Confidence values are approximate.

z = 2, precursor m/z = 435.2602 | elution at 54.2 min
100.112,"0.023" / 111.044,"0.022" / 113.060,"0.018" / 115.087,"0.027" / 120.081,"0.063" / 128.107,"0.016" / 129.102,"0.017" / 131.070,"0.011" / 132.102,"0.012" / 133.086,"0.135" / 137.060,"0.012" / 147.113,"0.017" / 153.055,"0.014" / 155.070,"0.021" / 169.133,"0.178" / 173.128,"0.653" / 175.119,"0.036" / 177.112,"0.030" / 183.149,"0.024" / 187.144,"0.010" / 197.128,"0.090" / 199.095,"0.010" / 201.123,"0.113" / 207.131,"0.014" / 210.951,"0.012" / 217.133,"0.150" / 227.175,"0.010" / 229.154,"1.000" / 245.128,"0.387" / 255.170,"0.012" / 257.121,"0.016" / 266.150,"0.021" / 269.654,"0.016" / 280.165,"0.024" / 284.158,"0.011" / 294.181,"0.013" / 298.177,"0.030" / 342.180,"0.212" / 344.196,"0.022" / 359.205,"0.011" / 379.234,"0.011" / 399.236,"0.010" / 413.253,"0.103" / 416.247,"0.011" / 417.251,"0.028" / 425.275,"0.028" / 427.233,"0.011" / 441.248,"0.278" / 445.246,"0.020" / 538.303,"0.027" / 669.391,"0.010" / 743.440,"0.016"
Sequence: SLPFPVPL 95%
PTMs: none
Error: +0.0 ppm
Intensity explained: 82%
Backbone bonds with an ion: 5 of 7
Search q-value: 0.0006
Neutral mass: 868.506 Da
Termini: one end was not made by the enzyme
Fragment matches: imm F at 120.081, y(1) at 132.102, internal-PV-CO at 169.133, a(2) at 173.128, internal-PV at 197.128, b(2) at 201.123, internal-PF-CO at 217.133, y(2) at 229.154, internal-PF at 245.128, b(3)-H2O at 280.165, internal-PVP at 294.181, b(3) at 298.177, internal-PFP at 342.180, internal-FPV at 344.196, a(4) at 417.251, y(4) at 425.275, b(4)-H2O at 427.233, internal-PFPV at 441.248, b(4) at 445.246, internal-PFPVP at 538.303, y(6) at 669.391

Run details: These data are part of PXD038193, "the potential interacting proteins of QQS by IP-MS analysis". The sample originates from Arabidopsis thaliana. Sample conditions: material: anthers; time: flower stage 12-15; genotype: wild type; extract: anti-FLAG immunoprecipitation. The peptides result from digestion with trypsin. MS/MS on LTQ, fragmentation by HCD.